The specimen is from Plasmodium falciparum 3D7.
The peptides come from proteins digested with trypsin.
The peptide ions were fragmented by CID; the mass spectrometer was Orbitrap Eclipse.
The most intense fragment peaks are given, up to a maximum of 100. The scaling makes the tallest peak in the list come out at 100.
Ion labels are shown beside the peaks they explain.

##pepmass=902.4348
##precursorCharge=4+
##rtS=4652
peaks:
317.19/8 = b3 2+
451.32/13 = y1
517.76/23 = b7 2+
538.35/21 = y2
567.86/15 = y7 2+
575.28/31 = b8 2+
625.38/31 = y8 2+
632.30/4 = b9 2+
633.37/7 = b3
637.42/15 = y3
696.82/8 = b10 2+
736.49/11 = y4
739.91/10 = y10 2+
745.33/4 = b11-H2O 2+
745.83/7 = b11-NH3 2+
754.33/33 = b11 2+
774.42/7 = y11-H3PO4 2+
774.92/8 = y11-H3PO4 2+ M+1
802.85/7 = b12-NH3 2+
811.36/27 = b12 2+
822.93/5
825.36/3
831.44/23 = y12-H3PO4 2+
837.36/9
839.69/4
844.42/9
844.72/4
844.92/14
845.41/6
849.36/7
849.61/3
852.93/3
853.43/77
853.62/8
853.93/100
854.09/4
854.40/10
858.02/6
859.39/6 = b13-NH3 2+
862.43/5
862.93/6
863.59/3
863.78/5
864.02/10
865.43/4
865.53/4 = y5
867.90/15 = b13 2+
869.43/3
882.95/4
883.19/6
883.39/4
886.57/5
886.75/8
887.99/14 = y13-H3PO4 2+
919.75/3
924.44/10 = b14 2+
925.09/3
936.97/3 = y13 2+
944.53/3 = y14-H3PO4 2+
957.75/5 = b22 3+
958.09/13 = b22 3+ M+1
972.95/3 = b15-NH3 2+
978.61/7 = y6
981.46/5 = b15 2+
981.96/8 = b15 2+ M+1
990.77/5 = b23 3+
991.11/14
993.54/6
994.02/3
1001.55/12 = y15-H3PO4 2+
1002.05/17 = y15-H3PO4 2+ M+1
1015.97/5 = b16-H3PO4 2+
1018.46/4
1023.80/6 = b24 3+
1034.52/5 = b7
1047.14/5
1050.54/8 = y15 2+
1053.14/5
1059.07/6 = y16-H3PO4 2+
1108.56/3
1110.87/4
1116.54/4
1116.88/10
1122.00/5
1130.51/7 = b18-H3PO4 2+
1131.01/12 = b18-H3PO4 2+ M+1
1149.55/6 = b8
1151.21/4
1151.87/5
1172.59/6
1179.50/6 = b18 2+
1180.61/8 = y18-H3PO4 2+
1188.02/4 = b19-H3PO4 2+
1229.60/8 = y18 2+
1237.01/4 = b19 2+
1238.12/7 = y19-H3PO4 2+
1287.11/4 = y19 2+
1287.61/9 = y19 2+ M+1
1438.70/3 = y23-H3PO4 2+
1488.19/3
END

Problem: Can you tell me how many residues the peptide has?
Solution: Residues: 26.

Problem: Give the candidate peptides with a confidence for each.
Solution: [TMTpro]-RGDATNDDNEDNIINS[Phospho]NDDRLEVVSK[TMTpro] [very high, 99%]

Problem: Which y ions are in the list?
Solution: y1, y2, y3, y4, y5, y6, y7, y8, y10, y13, y15, y18 and y19.